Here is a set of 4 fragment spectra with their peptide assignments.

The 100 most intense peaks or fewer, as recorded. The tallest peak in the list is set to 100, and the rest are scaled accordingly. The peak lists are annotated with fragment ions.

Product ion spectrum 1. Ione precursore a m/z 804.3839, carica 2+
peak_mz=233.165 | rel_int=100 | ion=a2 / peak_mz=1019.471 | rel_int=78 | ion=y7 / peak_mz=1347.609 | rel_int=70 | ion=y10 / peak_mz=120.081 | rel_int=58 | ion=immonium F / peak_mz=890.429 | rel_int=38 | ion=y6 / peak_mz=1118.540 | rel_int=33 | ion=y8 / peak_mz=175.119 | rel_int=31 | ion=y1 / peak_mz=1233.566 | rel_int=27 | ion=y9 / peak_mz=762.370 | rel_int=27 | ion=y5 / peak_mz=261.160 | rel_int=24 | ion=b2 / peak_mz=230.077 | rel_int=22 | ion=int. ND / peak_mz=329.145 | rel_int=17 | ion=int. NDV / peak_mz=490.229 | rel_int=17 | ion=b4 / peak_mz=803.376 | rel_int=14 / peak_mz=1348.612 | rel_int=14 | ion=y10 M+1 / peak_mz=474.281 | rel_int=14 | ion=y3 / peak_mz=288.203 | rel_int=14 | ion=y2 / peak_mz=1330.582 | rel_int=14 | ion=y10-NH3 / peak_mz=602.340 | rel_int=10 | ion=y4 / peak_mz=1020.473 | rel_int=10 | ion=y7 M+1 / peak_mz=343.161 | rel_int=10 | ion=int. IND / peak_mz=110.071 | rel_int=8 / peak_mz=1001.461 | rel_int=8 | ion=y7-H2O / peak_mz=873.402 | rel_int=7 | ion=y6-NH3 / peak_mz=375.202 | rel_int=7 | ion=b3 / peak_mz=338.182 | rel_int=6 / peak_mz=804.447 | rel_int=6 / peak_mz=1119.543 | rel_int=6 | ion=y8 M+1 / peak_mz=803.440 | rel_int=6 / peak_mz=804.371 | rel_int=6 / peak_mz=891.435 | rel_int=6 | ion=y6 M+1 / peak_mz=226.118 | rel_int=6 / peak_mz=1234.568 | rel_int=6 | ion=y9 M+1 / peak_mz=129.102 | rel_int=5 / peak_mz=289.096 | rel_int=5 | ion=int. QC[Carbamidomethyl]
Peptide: FINDVEQC[Carbamidomethyl]QWIR
Posterior probability: 0.99
Error: -1.8 ppm; Explained intensity: 92%; Cleavages seen: 10 of 11; Precursor neutral mass: 1606.753 Da; Order not shown by the fragments: F1-I2

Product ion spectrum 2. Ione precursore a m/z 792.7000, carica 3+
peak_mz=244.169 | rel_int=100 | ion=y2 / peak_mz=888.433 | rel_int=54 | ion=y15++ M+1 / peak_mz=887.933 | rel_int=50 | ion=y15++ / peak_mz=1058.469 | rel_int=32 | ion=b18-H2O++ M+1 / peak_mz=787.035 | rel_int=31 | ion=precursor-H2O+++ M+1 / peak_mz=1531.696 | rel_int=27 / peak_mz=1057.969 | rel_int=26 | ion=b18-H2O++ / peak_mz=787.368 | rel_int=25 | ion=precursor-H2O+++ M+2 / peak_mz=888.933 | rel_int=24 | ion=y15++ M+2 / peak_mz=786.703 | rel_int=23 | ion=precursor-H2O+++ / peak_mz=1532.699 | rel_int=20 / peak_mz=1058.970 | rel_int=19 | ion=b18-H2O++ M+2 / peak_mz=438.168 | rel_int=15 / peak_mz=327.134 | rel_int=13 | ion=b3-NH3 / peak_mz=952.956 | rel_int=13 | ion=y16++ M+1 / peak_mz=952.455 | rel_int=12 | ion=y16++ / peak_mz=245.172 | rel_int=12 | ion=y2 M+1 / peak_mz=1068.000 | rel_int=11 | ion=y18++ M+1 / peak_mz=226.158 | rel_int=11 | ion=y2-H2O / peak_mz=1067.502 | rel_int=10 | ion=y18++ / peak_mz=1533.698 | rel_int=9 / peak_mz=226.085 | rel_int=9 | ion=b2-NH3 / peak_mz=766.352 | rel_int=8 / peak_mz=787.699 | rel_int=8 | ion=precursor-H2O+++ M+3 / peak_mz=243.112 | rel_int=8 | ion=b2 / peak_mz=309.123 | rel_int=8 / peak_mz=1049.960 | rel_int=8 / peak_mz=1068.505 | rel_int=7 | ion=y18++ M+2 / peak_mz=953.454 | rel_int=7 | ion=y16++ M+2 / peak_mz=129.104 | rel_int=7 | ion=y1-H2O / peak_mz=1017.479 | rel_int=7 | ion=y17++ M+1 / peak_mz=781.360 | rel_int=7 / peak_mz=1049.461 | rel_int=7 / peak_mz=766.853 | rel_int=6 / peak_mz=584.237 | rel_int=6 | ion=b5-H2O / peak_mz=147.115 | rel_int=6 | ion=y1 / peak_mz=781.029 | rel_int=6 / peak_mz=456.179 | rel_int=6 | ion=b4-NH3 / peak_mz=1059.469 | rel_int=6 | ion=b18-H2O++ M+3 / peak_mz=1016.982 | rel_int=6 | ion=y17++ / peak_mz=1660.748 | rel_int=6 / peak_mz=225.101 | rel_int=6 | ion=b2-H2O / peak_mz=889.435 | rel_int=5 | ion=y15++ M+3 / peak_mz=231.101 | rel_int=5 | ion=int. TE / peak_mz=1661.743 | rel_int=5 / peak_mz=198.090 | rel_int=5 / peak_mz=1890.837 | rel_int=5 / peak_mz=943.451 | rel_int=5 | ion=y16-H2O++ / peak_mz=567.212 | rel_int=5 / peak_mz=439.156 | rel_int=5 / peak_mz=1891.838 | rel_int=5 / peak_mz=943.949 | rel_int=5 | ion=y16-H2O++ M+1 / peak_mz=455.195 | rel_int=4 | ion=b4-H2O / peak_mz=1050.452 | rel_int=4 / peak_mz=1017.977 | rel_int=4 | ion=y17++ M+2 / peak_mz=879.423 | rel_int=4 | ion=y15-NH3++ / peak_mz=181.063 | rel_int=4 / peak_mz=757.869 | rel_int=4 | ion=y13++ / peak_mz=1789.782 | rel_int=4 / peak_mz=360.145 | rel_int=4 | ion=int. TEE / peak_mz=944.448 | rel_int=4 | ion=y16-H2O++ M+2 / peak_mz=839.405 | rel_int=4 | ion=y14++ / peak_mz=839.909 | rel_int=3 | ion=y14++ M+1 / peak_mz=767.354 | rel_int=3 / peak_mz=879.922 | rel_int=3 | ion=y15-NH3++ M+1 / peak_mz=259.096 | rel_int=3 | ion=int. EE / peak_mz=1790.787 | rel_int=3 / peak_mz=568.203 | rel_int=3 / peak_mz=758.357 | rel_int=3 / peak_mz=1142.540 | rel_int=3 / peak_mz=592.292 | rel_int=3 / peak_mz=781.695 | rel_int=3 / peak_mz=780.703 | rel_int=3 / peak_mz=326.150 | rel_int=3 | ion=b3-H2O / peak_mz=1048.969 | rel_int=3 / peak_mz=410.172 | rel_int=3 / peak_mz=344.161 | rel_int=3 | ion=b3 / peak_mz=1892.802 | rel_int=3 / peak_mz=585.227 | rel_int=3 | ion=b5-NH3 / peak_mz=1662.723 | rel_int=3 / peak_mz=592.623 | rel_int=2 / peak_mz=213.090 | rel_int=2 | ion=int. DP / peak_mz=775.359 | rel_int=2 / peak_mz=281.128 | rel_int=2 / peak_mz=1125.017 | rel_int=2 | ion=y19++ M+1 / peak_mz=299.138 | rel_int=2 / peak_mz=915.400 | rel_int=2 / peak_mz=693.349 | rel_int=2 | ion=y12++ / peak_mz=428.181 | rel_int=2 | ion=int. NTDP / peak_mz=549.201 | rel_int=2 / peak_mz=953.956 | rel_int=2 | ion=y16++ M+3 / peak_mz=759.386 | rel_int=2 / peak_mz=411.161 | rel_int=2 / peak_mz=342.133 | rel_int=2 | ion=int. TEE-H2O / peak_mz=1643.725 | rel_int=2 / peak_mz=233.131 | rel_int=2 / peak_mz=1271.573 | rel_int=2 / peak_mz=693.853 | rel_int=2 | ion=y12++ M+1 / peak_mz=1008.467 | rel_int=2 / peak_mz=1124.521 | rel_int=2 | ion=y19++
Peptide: QNTEEPYENIRNEGQNTDPK
Posterior probability: 0.99
Error: +6.6 ppm; Explained intensity: 73%; Cleavages seen: 10 of 19; Precursor neutral mass: 2375.078 Da; Order not shown by the fragments: N9-D18

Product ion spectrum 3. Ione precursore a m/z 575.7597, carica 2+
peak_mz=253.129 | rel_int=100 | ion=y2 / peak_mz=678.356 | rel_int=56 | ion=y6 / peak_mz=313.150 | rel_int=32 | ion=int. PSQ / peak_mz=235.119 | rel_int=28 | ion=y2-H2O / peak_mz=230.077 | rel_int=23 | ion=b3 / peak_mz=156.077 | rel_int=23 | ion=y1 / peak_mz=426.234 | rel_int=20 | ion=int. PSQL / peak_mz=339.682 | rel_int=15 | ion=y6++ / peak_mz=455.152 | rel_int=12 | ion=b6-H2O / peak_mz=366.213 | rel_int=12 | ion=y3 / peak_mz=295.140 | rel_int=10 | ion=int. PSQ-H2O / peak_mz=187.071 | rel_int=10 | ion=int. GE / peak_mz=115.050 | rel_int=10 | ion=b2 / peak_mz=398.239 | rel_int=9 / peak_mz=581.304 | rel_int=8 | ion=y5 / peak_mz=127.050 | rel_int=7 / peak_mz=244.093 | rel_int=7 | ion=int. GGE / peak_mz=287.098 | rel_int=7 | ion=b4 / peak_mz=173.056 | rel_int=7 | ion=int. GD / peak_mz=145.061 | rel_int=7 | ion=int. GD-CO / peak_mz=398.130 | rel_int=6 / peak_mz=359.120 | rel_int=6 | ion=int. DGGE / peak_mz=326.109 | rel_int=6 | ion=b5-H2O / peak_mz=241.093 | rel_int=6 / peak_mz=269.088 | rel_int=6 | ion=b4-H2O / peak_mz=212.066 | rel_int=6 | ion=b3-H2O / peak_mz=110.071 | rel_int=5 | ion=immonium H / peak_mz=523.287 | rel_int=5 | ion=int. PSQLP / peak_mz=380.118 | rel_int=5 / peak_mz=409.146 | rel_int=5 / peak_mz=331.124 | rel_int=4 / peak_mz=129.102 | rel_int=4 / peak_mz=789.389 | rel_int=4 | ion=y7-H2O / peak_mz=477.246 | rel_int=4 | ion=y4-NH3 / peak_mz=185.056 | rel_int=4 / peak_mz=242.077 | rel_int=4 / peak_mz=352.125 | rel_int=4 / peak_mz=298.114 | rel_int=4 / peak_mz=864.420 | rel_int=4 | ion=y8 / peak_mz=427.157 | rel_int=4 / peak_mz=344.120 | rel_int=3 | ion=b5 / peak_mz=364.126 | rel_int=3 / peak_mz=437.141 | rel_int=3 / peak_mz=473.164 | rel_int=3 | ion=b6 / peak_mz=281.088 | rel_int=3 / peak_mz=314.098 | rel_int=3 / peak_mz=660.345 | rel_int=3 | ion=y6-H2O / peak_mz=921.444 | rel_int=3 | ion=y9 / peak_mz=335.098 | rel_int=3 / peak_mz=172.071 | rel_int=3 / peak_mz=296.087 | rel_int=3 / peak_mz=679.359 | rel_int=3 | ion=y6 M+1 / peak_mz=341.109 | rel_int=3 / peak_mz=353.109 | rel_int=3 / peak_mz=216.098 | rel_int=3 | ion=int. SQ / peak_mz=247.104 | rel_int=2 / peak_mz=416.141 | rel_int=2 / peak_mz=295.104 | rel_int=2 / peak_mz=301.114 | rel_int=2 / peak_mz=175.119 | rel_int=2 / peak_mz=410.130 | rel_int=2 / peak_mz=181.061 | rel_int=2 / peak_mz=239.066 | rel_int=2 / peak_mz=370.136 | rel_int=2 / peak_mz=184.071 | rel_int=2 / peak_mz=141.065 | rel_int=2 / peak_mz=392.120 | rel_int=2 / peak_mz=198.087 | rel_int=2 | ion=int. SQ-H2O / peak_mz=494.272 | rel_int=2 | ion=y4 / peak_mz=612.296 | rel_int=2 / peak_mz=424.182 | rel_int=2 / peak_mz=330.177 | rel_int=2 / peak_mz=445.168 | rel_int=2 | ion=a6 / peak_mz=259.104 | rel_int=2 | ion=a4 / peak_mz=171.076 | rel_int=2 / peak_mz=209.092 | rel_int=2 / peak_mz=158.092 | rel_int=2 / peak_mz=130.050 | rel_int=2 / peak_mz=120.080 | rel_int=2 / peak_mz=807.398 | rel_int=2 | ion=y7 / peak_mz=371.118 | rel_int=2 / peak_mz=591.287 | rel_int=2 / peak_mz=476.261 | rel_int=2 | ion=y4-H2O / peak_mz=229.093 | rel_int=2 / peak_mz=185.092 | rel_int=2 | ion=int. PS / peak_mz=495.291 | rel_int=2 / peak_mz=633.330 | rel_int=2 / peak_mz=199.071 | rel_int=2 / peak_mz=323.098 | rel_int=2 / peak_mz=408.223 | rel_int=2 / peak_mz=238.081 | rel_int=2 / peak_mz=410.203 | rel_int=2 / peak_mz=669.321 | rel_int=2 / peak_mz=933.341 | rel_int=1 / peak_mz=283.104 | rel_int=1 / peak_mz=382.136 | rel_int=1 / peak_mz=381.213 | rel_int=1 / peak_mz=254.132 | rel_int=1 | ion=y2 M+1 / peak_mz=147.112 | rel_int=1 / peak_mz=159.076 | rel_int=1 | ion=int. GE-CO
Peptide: GGDGGEPSQLPH
Posterior probability: 0.99
Error: -0.2 ppm; Explained intensity: 75%; Cleavages seen: 10 of 11; Precursor neutral mass: 1149.505 Da; Order not shown by the fragments: none

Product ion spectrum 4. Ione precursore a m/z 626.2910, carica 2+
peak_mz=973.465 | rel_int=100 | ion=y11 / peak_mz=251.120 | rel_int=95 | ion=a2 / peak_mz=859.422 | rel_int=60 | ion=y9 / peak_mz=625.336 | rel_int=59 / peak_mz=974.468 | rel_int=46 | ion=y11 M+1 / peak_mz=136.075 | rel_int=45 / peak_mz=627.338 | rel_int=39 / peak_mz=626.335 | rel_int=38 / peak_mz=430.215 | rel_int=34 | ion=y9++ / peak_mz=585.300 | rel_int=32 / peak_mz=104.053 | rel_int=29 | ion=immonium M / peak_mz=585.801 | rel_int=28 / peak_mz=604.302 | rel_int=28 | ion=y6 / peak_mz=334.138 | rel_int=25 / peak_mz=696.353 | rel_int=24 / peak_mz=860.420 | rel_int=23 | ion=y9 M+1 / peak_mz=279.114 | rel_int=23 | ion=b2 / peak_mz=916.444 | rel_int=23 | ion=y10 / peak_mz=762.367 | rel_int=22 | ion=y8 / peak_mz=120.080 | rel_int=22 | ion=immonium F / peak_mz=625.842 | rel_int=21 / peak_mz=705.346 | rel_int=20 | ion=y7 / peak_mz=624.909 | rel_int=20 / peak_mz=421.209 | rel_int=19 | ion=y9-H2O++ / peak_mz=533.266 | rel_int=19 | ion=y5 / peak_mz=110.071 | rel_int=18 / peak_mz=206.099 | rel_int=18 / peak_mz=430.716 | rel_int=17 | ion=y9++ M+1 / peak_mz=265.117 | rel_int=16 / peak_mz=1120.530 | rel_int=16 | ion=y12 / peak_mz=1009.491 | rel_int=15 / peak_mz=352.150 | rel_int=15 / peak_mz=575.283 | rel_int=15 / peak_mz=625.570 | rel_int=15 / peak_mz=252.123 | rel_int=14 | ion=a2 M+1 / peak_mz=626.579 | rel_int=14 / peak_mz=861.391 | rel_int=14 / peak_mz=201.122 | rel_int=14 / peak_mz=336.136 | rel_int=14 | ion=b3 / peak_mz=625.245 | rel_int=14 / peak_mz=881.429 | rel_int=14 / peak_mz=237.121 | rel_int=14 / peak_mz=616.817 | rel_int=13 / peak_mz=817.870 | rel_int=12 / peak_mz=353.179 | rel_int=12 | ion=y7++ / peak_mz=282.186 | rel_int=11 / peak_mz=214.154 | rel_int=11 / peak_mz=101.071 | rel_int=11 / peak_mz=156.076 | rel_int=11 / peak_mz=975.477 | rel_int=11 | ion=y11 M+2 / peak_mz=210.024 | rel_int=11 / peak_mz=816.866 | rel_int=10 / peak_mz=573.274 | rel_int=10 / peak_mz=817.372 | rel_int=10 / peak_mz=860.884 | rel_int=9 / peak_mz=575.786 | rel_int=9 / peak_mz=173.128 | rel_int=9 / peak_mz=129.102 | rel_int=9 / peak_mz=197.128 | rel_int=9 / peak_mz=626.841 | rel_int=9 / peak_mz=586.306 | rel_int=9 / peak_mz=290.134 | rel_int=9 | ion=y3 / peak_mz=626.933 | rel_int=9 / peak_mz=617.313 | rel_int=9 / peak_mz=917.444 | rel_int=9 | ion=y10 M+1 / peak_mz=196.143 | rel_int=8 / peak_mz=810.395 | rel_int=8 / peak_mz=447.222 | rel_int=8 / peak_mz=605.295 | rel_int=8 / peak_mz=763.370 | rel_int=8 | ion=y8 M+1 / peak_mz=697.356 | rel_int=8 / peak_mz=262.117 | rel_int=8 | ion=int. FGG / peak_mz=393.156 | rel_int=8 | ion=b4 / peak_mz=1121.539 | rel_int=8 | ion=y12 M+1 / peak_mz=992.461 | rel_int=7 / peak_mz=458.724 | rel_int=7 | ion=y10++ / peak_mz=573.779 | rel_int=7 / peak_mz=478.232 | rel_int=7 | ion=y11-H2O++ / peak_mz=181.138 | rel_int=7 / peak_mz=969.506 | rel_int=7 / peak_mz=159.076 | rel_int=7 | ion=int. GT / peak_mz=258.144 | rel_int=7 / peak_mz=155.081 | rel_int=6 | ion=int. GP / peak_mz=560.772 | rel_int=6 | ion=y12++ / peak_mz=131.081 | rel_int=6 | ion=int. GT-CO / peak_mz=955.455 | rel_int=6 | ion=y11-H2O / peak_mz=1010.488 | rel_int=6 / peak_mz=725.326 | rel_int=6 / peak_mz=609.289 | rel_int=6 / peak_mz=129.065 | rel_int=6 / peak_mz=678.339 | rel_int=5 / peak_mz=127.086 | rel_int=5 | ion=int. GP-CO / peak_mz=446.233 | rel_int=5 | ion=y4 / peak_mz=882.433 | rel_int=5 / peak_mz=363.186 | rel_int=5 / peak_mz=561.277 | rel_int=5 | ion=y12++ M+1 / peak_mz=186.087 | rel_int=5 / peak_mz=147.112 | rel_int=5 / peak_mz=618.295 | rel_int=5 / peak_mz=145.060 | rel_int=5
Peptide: MFGGPGTASRPSS
Posterior probability: 0.99
Error: -3.1 ppm; Explained intensity: 47%; Cleavages seen: 10 of 12; Precursor neutral mass: 1250.567 Da; Order not shown by the fragments: P11-S13

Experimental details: The origin of the sample is Homo sapiens. Fragmentation method: HCD.